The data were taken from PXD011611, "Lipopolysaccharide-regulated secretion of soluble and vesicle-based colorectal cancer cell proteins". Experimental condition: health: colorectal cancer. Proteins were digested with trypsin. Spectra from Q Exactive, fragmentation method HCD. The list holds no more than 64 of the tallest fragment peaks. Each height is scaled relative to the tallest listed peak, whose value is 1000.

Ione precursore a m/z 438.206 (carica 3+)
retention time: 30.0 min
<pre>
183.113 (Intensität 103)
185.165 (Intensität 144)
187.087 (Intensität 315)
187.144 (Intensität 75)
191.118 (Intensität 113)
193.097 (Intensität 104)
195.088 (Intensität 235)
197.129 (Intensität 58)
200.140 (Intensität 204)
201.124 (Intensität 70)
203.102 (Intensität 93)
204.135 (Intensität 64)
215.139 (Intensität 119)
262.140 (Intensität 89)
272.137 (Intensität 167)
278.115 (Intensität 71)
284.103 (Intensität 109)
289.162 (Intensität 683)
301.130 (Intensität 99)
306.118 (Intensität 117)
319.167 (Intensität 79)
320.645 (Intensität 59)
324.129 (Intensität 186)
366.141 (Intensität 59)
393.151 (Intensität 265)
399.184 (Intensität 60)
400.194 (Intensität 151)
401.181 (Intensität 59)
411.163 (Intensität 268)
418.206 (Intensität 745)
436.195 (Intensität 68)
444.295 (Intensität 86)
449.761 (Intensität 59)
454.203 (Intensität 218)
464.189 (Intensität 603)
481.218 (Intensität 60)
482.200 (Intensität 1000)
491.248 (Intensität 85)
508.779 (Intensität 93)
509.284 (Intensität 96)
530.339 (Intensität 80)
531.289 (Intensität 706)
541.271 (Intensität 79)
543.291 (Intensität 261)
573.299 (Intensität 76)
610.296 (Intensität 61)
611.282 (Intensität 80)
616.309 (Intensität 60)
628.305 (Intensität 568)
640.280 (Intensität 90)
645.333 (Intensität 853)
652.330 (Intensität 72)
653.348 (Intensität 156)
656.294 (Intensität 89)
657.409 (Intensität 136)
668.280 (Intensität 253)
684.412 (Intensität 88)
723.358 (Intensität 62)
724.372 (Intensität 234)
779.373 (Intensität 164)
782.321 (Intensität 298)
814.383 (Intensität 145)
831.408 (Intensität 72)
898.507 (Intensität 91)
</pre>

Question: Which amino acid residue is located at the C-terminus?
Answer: That is arginine (R).

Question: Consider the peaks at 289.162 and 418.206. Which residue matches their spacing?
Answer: It works out to 129.044, which fits glutamate (E) (residue mass 129.043).

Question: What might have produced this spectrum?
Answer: HGESAWNLENR [very high]

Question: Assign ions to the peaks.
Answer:
| m/z | ion |
|---|---|
| 289.16 | y2 |
| 418.21 | y3 |
| 531.29 | y4 |
| 645.33 | y5 |
| 831.41 | y6 |
| 195.09 | b2 |
| 324.13 | b3 |
| 411.16 | b4 |
| 482.20 | b5 |
| 668.28 | b6 |
| 782.32 | b7 |
| 272.14 | y2-NH3 |
| 400.19 | y3-H2O |
| 401.18 | y3-NH3 |
| 628.31 | y5-NH3 |
| 814.38 | y6-NH3 |
| 306.12 | b3-H2O |
| 393.15 | b4-H2O |
| 464.19 | b5-H2O |
| 454.20 | a5 |
| 640.28 | a6 |
| 301.13 | internal WN |

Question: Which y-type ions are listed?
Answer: y2, y3, y4, y5 and y6.

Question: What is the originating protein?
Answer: Phosphoglycerate mutase 1 (PGAM1, P18669), residues 11 to 21.

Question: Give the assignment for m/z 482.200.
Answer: The ion at m/z 482.200 is b5, corresponding to the first 5 residues (HGESA), charge 1+.